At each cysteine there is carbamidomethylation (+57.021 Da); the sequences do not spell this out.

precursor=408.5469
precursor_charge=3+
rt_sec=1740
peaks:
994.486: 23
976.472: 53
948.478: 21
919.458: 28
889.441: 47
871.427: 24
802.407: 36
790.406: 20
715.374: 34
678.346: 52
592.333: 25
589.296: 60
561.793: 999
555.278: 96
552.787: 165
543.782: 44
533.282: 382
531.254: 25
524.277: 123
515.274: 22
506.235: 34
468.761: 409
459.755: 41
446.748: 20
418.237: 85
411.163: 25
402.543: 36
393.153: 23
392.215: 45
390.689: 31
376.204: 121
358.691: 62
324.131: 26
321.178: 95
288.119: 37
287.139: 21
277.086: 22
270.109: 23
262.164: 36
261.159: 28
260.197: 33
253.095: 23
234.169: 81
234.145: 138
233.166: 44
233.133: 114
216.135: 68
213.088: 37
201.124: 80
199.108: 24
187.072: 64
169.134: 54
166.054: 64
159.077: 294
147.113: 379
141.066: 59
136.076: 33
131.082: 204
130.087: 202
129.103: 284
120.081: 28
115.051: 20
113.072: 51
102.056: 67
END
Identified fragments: 147.113 y1 +K; 234.145 y2 +S; 321.178 y3 +S; 592.333 y6 +ALS; 418.237 y8^2 +SR; 468.761 y9^2 +T; 533.282 y10^2 +E; 561.793 y11^2 +G; 159.077 b2 +TG; 288.119 b3 +E; 129.103 y1-H2O; 130.087 y1-NH3; 216.135 y2-H2O; 459.755 y9-H2O^2; 524.277 y10-H2O^2; 552.787 y11-H2O^2; 141.066 b2-H2O; 270.109 b3-H2O; 131.082 a2; 402.543 parent-H2O^3; 187.072 internal-GE; 201.124 internal-LS; 102.056 E immonium
Interpretation: TGETSRALSSSK
How sure: very strong, 99%
Formula: C48H86N16O21; Calculated monoisotopic mass: 1222.6153 Da; Precursor mass error: +2.9 ppm; Matched intensity: 72%; Backbone bonds with an ion: 8 of 11; Source protein: Activated RNA polymerase II transcriptional coactivator p15 (SUB1, P53999); Taxon: Homo sapiens

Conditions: The specimen is from Homo sapiens. The sample: material: colorectal tissue, microdissected cells (FFPE); clinical group: normal mucosa. Digested with trypsin. Fragmented using HCD.